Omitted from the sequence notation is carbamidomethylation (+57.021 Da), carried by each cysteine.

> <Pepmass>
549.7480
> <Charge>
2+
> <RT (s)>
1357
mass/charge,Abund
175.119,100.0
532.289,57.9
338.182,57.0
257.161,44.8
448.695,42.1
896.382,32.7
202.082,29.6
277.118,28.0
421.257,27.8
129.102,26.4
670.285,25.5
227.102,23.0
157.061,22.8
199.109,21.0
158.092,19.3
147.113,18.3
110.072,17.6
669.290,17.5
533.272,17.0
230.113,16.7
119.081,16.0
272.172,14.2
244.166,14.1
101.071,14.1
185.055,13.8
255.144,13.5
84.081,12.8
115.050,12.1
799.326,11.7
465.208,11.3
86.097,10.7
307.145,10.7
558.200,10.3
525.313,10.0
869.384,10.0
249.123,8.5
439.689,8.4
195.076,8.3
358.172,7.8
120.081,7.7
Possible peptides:
#1 TQEFQSACK - 0.90
Formula: C45H71N13O17S
Monoisotopic mass: 1097.4812 Da
Intensity explained: 15%
Bonds covered: 4 of 8
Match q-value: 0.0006
Residues the ladder does not order: T1-Q2, E3-Q5, S6-A7
Fragment annotation:
84.081  imm. K-NH3
101.071  imm. Q
120.081  imm. F
129.102  y1-H2O
147.113  y1
230.113  b2
307.145  y2
465.208  y4
869.384  y7

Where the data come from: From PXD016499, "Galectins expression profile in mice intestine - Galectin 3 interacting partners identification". Sample source (organism): Mus musculus. Sample conditions: strain: C57BL/6; material: jejunum enterocytes. Proteolysis was carried out with trypsin. Fragment ions were generated by HCD.